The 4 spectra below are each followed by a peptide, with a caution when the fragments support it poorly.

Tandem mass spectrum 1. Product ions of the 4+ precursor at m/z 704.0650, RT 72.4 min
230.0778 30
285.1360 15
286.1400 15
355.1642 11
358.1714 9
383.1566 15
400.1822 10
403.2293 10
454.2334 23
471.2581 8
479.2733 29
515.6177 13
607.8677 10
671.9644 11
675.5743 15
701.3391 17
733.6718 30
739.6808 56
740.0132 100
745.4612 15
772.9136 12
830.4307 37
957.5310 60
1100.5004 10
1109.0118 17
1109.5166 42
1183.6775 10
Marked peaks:
m/z 403.2293: y3 +VER
m/z 745.4612: y6 +TLK
m/z 957.5310: y8 +PD
m/z 479.2733: y8(2+)
m/z 772.9136: y13(2+)
m/z 515.6177: y13(3+)
m/z 830.4307: y14(2+) +D
m/z 1100.5004: y18(2+)
m/z 286.1400: b3 +LGD
m/z 400.1822: b4 +N
m/z 1109.0118: y19-H3PO4(2+)
m/z 383.1566: b4-NH3
m/z 1109.5166: y19-H3PO4(2+) iso1
Candidate: LGDNVDS[Phospho]DEEDSEDKKPDTLKVER
Match confidence: 90%
Mods: phosphorylation on S7
Calculated mass: 2812.2288 Da
Share of listed intensity explained: 46%
Source protein: DNA ligase IV (lig-4, Q95YE6)
Protein's organism: Caenorhabditis elegans

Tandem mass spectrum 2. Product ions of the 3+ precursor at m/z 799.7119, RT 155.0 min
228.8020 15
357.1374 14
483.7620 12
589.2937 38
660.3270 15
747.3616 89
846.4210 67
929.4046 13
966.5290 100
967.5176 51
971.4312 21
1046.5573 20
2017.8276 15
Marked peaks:
m/z 589.2937: y5
m/z 660.3270: y6 +A
m/z 747.3616: y7 +S
m/z 846.4210: y8 +V
m/z 1046.5573: y10 +SI
m/z 357.1374: b4-H2O
Candidate: SASEMVLADDNFASIVSAVEEGR
Match confidence: 60%
Competing matches: none of these - 40%

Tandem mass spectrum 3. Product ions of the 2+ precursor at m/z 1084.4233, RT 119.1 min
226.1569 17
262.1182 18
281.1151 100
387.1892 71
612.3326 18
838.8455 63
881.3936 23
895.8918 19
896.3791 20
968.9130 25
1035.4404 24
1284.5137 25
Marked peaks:
m/z 281.1151: y2 +FD
m/z 387.1892: b3 +KEE
m/z 612.3326: b5 +PK
m/z 1284.5137: b11-H3PO4
m/z 838.8455: b15-H3PO4(2+)
m/z 968.9130: b17-H3PO4(2+)
m/z 1035.4404: parent-H3PO4(2+)
m/z 226.1569: internal-PK
m/z 262.1182: internal-GFG
Candidate: KEEPKEES[Phospho]DDDMGFGLFD
Match confidence: 90%
Mods: phosphorylation on S8
Calculated mass: 2166.8341 Da
Share of listed intensity explained: 85%

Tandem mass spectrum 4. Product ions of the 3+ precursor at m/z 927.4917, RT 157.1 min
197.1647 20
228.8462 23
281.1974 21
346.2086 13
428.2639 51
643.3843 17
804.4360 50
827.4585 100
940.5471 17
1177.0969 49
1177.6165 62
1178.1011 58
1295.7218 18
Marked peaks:
m/z 346.2086: y3 +AQK
m/z 643.3843: y6 +PVT
m/z 827.4585: y8 +PS
m/z 940.5471: y9 +L
m/z 1295.7218: y12 +AFH
m/z 1177.0969: y22(2+)
m/z 428.2639: b3 +KWL
Candidate: KWLPAGDTMLQMIAFHLPSPVTAQK
Match confidence: 90%
Mods: none
Calculated mass: 2779.4553 Da
Share of listed intensity explained: 53%
Source protein: Elongation factor 2 (eef-2, P29691)
Protein's organism: Caenorhabditis elegans

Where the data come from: Organism of origin: Caenorhabditis elegans. Digest: trypsin. Tandem mass spectra were obtained on Q Exactive HF by means of HCD fragmentation.